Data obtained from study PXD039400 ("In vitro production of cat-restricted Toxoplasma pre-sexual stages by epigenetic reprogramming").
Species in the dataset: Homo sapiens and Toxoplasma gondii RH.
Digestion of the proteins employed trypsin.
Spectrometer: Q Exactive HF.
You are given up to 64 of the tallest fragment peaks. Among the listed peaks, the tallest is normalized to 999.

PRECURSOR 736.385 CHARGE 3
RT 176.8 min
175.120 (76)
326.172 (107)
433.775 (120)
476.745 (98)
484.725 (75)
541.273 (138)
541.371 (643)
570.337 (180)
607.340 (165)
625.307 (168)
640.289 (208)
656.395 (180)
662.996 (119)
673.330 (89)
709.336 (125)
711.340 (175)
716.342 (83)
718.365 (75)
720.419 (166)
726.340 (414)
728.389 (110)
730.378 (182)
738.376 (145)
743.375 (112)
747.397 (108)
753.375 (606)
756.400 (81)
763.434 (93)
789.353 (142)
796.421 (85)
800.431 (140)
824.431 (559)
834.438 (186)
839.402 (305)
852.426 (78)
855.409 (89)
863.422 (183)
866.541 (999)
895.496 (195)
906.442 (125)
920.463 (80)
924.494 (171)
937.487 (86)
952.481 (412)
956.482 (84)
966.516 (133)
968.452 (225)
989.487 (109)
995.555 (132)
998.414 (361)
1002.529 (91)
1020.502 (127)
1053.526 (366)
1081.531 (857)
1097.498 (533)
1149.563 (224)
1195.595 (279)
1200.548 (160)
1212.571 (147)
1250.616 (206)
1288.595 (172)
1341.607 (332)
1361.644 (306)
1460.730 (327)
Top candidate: LPDRDGVAQEMEPIDPLALK
Confidence: good, 90%
Calculated monoisotopic mass: 2206.1304 Da | Share of listed intensity explained: 40%
Marked peaks: 541.371 = y5, 656.395 = y6, 866.541 = y8, 433.775 = y8^2, 326.172 = b3, 753.375 = b7, 824.431 = b8, 952.481 = b9, 476.745 = b9^2, 1081.531 = b10, 541.273 = b10^2, 1212.571 = b11, 1341.607 = b12, 924.494 = a9, 730.378 = prec-H2O^3